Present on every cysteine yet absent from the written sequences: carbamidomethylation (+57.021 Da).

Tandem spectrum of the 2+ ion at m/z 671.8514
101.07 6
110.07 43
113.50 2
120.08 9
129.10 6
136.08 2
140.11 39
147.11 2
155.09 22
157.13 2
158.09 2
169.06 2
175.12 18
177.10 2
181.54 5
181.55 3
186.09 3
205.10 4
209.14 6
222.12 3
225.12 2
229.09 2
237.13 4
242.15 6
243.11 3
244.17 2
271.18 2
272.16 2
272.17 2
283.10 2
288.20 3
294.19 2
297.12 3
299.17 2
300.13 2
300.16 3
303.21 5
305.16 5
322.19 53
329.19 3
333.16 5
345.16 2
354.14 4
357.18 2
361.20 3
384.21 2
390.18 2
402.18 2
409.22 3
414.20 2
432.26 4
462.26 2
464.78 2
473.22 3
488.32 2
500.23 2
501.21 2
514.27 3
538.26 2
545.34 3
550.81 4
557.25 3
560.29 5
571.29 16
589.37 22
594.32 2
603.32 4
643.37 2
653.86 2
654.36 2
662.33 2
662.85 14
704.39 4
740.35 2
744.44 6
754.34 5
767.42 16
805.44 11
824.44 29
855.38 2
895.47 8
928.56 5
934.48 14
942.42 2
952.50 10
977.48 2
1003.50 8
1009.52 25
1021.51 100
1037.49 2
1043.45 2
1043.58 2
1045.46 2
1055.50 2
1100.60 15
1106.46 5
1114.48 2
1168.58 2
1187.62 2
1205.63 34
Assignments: 110.07 [imm H] | 158.09 [y1-NH3] | 175.12 [y1] | 244.17 [int K[Propionyl]S-CO] | 271.18 [y2-NH3] | 272.16 [int K[Propionyl]S] | 288.20 [y2] | 294.19 [a2] | 305.16 [b2-NH3] | 322.19 [b2] | 409.22 [b3] | 488.32 [y4] | 538.26 [b4] | 589.37 [y5] | 594.32 [y10-H2O^2] | 603.32 [y10^2] | 662.85 [precursor-H2O^2] | 704.39 [y6] | 754.34 [b6] | 805.44 [y7] | 855.38 [b7] | 934.48 [y8] | 942.42 [b8] | 1003.50 [y9-H2O] | 1021.51 [y9] | 1037.49 [b9-H2O] | 1055.50 [b9] | 1168.58 [b10] | 1187.62 [y10-H2O] | 1205.63 [y10]
First choice: HK[Propionyl]SETDTSLIR (prob. 90%)
Mods: propionylation on K2; Theoretical neutral mass: 1341.6888 Da; Matched intensity: 50%; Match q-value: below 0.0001; From protein: T-complex protein 1 subunit zeta (CCT6A, P40227); Taxon: Homo sapiens; Neutral mass: 1341.688 Da; Order not shown by the fragments: none

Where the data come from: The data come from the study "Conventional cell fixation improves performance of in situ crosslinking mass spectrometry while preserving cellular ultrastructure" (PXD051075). Species in the dataset: Escherichia coli and Homo sapiens. Conditions of this sample: strain: A549; material: cells; treatment: no fixation; dose: 1 mM labeling reagent; time: 30 min labeling; medium: Ham's F-12K with 10% FBS. Digestion of the proteins employed trypsin. The instrument in this experiment was Orbitrap Eclipse; ions were fragmented by HCD.